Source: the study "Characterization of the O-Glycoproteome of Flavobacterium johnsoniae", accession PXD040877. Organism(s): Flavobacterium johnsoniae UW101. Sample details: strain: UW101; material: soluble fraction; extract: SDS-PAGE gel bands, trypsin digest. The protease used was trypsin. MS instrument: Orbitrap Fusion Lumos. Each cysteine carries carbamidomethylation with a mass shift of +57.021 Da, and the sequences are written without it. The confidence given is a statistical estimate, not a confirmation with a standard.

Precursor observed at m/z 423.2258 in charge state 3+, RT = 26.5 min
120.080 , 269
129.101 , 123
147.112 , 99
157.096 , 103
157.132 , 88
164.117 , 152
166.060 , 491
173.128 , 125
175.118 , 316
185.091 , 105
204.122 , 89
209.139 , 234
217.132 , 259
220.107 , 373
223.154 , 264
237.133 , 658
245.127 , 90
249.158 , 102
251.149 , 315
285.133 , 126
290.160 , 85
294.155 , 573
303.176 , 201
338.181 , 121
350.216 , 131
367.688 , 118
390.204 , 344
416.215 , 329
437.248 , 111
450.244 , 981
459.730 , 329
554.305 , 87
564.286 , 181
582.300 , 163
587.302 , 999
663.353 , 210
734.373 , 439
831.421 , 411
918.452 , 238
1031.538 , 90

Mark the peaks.
175.118 y1; 303.176 y2; 450.244 y3; 587.302 y4; 294.155 y4(2+); 734.373 y5; 367.688 y5(2+); 831.421 y6; 416.215 y6(2+); 918.452 y7; 459.730 y7(2+); 1031.538 y8; 390.204 y9(3+); 237.133 b2; 350.216 b3; 437.248 b4; 663.353 b6-18; 209.139 a2; 157.096 internal-SP-28; 185.091 internal-SP; 217.132 internal-PF-28; 223.154 internal-HL-28; 245.127 internal-PF; 251.149 internal-HL; 285.133 internal-FH; 338.181 internal-HLS; 120.080 imm F

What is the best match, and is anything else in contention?
VHLSPFHFQR, 99%